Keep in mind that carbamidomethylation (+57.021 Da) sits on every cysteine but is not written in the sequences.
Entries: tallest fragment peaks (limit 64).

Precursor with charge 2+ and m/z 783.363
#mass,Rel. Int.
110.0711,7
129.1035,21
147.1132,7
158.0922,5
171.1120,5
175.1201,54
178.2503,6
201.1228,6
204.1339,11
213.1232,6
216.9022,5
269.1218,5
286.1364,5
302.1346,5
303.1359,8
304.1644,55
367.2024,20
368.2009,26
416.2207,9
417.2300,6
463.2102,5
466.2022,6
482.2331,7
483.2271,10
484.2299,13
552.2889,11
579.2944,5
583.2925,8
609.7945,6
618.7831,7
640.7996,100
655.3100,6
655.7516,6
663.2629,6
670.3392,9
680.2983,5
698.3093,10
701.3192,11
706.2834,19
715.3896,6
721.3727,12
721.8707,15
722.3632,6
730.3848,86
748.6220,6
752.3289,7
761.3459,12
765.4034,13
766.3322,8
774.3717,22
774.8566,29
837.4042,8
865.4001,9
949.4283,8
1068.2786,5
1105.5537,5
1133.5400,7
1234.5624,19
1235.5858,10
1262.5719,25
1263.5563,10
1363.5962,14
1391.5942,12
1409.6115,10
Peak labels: no ion series assigned
Possible identities: none found

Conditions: The biological source of the sample is Homo sapiens. Recorded for this sample: material: BCL6 immunocomplex gel band; extract: BCL6 immunoprecipitation, in-gel trypsin digest; treatment: bait: BCL6. The digestion used trypsin. Data were collected with HCD fragmentation on Orbitrap Fusion Lumos.